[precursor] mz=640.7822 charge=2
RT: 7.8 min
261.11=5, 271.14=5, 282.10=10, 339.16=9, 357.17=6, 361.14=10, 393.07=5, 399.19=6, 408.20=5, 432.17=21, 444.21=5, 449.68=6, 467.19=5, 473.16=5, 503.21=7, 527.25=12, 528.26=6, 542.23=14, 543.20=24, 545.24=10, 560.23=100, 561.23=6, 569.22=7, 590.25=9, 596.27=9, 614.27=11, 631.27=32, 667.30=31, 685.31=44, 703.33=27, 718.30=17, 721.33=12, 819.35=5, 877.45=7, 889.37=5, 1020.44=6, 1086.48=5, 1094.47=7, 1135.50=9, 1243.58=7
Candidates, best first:
1. SISSSTSAPSDNQ [strong]
Theoretical neutral mass: 1279.5528 Da | Matched intensity: 47% | Cleavages seen: 5 of 12 | Termini: one end was not made by the enzyme | Residues whose order the peaks leave open: S1-S5, P9-D11, N12-Q13
Labelled peaks: 444.21 b5-H2O, 542.23 y5-H2O, 543.20 y5-NH3, 560.23 y5, 631.27 y6, 703.33 b8-H2O, 718.30 y7, 721.33 b8, 819.35 y8, 889.37 y9-NH3, 1020.44 b11

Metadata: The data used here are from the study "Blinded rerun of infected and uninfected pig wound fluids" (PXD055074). Organism: Sus scrofa domesticus. Sample details: material: wound fluid from dressing; time: 24 hours post infection (day 1); extract: endogenous peptides (30 kDa filtrate). Peptides were generated by digestion with trypsin. Which instrument? timsTOF HT.